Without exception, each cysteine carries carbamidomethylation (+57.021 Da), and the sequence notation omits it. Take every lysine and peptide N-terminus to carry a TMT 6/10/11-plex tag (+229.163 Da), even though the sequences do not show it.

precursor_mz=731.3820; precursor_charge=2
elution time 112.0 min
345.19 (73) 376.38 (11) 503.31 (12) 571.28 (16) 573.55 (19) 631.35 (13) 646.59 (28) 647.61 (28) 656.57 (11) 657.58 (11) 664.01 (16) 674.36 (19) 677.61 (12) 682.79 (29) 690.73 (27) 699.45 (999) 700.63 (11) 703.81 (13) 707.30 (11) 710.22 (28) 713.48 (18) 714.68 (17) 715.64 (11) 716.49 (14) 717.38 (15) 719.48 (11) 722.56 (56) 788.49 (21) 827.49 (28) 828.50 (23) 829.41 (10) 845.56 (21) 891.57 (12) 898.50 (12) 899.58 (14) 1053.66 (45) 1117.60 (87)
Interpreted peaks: y9 at 1117.60, b1 at 345.19, b4 at 699.45, parent-H2O++ at 722.56, b4 M+1 at 700.63
Sequences that fit:
  DPEQLM[+15.9949]NTLR [0.90]
Calculated monoisotopic mass: 1460.7496 Da
Bonds covered: 2 of 9
From protein: DNA-directed RNA polymerase II subunit RPB2 (POLR2B, P30876)
Protein positions: 579-588
Species: Homo sapiens
Observed mass: 1460.749 Da
Order not shown by the fragments: P2-Q4, L5-R10

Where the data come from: The sample material stems from Homo sapiens. The sample: run type: fraction series; strain: Jurkat; material: cells; health: T-cell acute lymphoblastic leukemia cell line; time: 4 hours; tmt channels: vehicle (DMSO) x3, ALV1 1 µM, ALV2 1 µM; fraction: 22. Enzyme used for proteolysis: trypsin. Acquired on Orbitrap Fusion Lumos with CID. Fragment tolerance: 0.5 m/z.